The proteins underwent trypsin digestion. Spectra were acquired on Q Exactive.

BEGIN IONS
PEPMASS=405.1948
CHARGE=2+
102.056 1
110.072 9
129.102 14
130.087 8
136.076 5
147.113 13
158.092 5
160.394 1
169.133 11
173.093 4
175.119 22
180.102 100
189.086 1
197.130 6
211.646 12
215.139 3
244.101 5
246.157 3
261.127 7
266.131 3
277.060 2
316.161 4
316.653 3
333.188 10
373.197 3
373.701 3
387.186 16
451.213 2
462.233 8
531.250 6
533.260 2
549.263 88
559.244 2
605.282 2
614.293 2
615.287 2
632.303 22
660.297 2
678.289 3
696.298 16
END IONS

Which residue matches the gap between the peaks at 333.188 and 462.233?
Subtraction gives 129.045, which matches the residue mass of glutamate (E) (129.043).

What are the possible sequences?
1) LM[Oxidation]SESAR, 99%

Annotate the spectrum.
102.06: immonium E, 158.09: y_1-17, 175.12: y_1, 197.13: b_2-64, 246.16: y_2, 261.13: b_2, 266.13: y_5-18^2+, 316.16: y_3-17, 333.19: y_3, 373.20: precursor-64^2+, 462.23: y_4, 531.25: y_5-18, 549.26: y_5, 632.30: y_6-64, 678.29: y_6-18, 696.30: y_6

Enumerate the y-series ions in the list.
y1, y2, y3, y4, y5 and y6.